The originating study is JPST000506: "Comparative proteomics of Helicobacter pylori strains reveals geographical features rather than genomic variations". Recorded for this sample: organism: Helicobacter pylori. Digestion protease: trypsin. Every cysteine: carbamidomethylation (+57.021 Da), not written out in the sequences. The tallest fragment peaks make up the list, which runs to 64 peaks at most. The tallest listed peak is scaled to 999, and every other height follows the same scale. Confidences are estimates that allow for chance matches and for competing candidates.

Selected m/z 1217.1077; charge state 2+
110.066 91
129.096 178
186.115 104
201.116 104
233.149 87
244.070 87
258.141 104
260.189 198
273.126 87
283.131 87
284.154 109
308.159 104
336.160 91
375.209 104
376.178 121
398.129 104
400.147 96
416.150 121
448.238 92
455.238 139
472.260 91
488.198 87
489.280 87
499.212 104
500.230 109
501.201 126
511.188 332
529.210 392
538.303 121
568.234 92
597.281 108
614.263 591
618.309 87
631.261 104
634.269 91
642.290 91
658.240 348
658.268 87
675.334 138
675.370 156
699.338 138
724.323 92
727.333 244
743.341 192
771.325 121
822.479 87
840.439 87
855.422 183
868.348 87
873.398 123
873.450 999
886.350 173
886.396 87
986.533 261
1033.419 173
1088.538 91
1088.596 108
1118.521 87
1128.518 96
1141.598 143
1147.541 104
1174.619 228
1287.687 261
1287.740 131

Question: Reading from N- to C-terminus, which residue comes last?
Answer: Lysine, i.e. K.

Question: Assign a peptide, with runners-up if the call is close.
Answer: (pyro)-QCKEELDFIISTIPTHYDLK
Probability: 99%

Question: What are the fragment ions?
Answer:
mz,ion
873.450,y7
529.210,b4
658.240,b5
511.188,b4-H2O
986.533,y8
1287.687,y11
727.333,int PTHYDL
1174.619,y10
855.422,y7-H2O
1033.419,b8
886.350,b7
675.334,y5
771.325,b6
1128.518,b9-H2O
724.323,b12++
244.070,a2
868.348,b7-H2O

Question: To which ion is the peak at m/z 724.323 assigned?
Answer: m/z: 724.323 | Ion: b12++ | Description: the first 12 residues (QCKEELDFIIST), charge 2+